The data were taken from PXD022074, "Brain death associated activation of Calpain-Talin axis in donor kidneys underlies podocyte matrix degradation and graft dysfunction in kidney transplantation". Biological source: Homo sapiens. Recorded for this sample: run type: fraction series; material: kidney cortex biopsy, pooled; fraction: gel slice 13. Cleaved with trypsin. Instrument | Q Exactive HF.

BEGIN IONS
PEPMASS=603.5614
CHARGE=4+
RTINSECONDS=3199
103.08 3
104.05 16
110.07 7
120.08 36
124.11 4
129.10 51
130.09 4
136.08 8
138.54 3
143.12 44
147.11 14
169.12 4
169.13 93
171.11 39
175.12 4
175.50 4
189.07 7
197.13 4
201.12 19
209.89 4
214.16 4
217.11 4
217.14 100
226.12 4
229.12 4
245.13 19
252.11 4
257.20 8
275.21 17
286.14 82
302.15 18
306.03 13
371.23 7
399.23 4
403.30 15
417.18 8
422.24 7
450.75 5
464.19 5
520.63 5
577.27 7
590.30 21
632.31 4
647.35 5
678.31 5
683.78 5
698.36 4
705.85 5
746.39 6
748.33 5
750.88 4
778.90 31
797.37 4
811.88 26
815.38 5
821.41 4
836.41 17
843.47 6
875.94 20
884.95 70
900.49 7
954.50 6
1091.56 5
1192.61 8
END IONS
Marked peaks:
mz,ion
147.11,y1+ +K
275.21,y2+ +K
403.30,y3+ +K
954.50,y8+
1091.56,y9+ +H
1192.61,y10+ +T
778.90,y14++
836.41,y15++ +D
884.95,y16++ +P
590.30,y16+++
245.13,b2+ +IM
302.15,b3+ +G
129.10,y1-H2O+
130.09,y1-NH3+
257.20,y2-H2O+
875.94,y16-H2O++
217.14,a2+
143.12,int GL-CO
171.11,int GL
189.07,int MG
201.12,int LD-CO
229.12,int LD
252.11,int GGH
286.14,int GLD
399.23,int GLDL
417.18,int MGLD
464.19,int PDGGH
577.27,int PDGGHL
104.05,imm. M
110.07,imm. H
120.08,imm. F
Candidate peptides:
1) IMGLDLPDGGHLTHGFMTDKKK (high, 99%)
Mods: none | Monoisotopic mass: 2410.2137 Da | Mass error: +1.1 ppm | Matched intensity: 72% | Bond coverage: 11 of 21 | Species: Homo sapiens | Order taken from the database: I1-M2, L4-L6, G9-L12, G15-D19